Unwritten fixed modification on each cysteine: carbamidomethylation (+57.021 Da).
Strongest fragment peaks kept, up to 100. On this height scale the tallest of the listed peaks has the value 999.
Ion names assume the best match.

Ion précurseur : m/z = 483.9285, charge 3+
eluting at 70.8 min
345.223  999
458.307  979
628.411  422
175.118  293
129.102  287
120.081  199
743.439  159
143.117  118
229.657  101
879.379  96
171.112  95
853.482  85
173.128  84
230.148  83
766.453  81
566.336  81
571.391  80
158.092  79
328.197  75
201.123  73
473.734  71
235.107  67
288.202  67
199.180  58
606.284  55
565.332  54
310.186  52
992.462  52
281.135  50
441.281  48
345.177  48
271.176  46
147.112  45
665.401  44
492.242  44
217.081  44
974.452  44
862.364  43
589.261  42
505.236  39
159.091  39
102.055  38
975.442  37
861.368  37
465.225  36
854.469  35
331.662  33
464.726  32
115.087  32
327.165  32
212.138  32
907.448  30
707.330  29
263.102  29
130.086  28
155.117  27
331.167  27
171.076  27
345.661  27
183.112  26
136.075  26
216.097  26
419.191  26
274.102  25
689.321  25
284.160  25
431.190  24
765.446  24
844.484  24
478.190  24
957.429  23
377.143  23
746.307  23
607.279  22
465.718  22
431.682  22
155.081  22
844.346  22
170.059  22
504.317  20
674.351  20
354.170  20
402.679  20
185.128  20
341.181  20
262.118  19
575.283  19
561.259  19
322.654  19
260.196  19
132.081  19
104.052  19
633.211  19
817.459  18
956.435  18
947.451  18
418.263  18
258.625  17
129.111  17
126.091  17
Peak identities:
- 175.118: y1 +R
- 288.202: y2 +L
- 345.223: y3 +G
- 458.307: y4 +I
- 229.657: y4++
- 571.391: y5 +L
- 628.411: y6 +G
- 743.439: y7 +D
- 844.484: y8 +T
- 230.148: b2 +TK
- 345.177: b3 +D
- 492.242: b4 +F
- 606.284: b5 +N
- 707.330: b6 +T
- 354.170: b6++
- 879.379: b8 +DG
- 992.462: b9 +L
- 158.092: y1-NH3
- 271.176: y2-NH3
- 328.197: y3-NH3
- 441.281: y4-NH3
- 212.138: b2-H2O
- 327.165: b3-H2O
- 589.261: b5-NH3
- 689.321: b6-H2O
- 345.661: b6-NH3++
- 402.679: b7-H2O++
- 861.368: b8-H2O
- 431.190: b8-H2O++
- 431.682: b8-NH3++
- 974.452: b9-H2O
- 975.442: b9-NH3
- 143.117: internal GL-CO
- 171.112: internal GL
- 216.097: internal NT
- 217.081: internal TD
- 235.107: internal DF-CO
- 262.118: internal FN
- 263.102: internal DF
- 274.102: internal TDG
- 377.143: internal DFN
- 478.190: internal DFNT
- 505.236: internal KDFN
- 120.081: imm F
- 129.111: imm R
Suggested sequence: TKDFNTDGLIGLR
Posterior probability: 95%
Close rivals: none close
PTMs: none
Molecular formula: C63H104N18O21
Theoretical neutral mass: 1448.7623 Da
Bond coverage: 11 of 12
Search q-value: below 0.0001
Protein: Lipoxygenase (AXG93_2381s1250, A0A176VNA9)
Residues: 345-357
Protein's organism: Marchantia polymorpha
Measured neutral mass: 1448.764 Da

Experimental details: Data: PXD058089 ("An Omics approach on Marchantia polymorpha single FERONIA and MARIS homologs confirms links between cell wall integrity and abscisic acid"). The sample originates from Marchantia polymorpha. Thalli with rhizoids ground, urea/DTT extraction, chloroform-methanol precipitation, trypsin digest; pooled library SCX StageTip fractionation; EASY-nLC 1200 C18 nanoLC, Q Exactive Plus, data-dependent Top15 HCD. Sample conditions: run type: fraction series; material: thallus with rhizoids; pooled conditions: Tak-1, Tak-2, Mpfer-1, Mpmri-1; extract: strong cation exchange fractionation; fraction: SCX fraction 8. The digest was prepared with trypsin. Fragmentation: HCD; instrument: Q Exactive Plus.